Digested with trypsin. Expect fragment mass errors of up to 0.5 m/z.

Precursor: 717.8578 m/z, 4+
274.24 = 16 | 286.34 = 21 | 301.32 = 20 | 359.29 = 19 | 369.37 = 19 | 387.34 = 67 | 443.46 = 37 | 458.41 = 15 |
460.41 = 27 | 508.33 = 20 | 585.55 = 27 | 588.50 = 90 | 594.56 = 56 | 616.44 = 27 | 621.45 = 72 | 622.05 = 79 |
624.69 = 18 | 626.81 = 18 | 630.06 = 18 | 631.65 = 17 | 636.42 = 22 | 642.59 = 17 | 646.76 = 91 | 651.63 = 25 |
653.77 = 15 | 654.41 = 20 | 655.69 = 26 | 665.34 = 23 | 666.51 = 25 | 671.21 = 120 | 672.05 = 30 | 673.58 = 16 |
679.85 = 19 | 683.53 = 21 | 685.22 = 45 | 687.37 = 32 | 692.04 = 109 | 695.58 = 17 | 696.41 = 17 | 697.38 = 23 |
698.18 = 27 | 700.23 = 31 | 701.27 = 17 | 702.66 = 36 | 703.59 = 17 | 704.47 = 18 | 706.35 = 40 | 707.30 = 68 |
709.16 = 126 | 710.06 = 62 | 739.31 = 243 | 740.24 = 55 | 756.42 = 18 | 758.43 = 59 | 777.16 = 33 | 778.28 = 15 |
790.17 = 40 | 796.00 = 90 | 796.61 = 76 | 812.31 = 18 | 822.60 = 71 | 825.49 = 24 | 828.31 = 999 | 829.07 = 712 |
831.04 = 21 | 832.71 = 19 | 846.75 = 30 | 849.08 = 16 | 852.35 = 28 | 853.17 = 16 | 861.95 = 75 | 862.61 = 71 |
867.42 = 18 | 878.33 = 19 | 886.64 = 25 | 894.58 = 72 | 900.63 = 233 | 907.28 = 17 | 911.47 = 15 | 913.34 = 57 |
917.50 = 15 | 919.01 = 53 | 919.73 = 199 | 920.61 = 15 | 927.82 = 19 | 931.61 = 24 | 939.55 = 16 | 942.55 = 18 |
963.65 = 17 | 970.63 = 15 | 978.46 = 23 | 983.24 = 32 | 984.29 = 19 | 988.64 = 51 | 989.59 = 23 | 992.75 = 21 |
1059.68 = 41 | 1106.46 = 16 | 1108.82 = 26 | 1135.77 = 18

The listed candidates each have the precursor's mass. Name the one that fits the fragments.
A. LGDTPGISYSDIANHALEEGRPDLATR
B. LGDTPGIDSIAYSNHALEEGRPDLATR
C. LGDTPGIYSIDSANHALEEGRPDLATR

Final answer: A, LGDTPGISYSDIANHALEEGRPDLATR. Match counts for b and y ions: 23 for A, 16 for B and 18 for C.

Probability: 0.99
Peak labels: 460.41 = y4; 825.49 = y15^2; 588.50 = y16^3 +I; 739.31 = y20^3; 796.00 = y22^3 +GI; 828.31 = y7 or y23^3